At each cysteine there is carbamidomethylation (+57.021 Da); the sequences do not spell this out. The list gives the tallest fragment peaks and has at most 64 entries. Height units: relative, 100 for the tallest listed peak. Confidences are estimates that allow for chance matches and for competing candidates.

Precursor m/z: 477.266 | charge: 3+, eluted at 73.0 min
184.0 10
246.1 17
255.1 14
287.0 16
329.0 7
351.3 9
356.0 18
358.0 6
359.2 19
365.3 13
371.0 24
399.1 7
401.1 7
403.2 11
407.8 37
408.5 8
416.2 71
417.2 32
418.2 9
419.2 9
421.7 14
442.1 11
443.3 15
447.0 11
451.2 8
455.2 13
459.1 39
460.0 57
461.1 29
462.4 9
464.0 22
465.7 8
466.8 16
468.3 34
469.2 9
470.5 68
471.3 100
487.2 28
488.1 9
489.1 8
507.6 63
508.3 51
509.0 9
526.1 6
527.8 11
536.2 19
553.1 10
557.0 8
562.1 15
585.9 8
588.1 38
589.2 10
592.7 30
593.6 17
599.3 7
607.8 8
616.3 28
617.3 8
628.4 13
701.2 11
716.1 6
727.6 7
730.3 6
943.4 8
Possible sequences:
1) TNMAAVLLEAGLAR [confident]
Share of listed intensity explained: 37%; Bonds covered: 9 of 13; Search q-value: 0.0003; Observed mass: 1428.776 Da; Order taken from the database: T1-N2, M3-V6
Peak identities: y2 at 246.1, b7²⁺ at 351.3, y3 at 359.2, y7²⁺ at 365.3, b4-NH3 at 401.1, b8²⁺ at 407.8, y4 at 416.2, y8²⁺ at 421.7, y5 at 487.2, y5+i at 488.1, b10²⁺ at 507.6, b11²⁺ at 536.2, b6 at 588.1, b6+i at 589.2, b12²⁺ at 592.7, y12²⁺ at 607.8, y6 at 616.3, y6+i at 617.3, b13²⁺ at 628.4, b7 at 701.2, b9 at 943.4

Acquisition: Protein cleavage by trypsin. Precursors were fragmented using CID. Expect fragment mass errors of up to 0.5 m/z.